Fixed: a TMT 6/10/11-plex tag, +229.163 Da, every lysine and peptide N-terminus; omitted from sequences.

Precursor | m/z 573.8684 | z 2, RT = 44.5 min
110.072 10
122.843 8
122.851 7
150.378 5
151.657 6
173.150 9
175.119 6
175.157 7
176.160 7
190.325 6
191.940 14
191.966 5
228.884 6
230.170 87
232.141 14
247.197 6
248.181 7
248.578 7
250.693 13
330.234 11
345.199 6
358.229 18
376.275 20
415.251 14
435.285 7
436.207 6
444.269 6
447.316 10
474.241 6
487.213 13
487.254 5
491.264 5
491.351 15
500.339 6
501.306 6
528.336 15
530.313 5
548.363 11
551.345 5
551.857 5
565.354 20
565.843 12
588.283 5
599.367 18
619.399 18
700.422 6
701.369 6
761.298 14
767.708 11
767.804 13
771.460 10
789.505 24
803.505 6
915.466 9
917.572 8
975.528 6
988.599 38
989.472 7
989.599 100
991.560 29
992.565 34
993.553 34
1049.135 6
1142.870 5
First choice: QGLATAK (0.99)
PTMs: only the fixed ones; Monoisotopic mass: 1145.7174 Da; Mass error: +4.2 ppm; Source protein: Signal recognition particle protein (ffh, A0AAP7FY27); Order taken from the database: none
Labelled peaks: 230.170 (intact tag) | 789.505 (y6) | 376.275 (y1) | 565.354 (precursor-NH3²⁺) | 358.229 (b1) | 619.399 (y4) | 599.367 (b4) | 528.336 (b3) | 415.251 (b2) | 548.363 (y3) | 330.234 (a1) | 447.316 (y2) | 771.460 (b6) | 700.422 (b5) | 500.339 (a3)

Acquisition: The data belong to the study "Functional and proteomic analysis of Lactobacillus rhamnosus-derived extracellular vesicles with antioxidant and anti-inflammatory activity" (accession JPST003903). Species sampled: Lacticaseibacillus rhamnosus. Conditions of this sample: strain: BS-Pro-8 (KCTC 15876BP); material: bacterial vesicles (extracellular vesicles and cell-derived vesicles, pooled); method: TMT 6-plex, nano-LC C18, Orbitrap Exploris 480; tmt channels: extracellular vesicles and cell-derived vesicles. The digesting enzyme was trypsin. Dissociation method: HCD.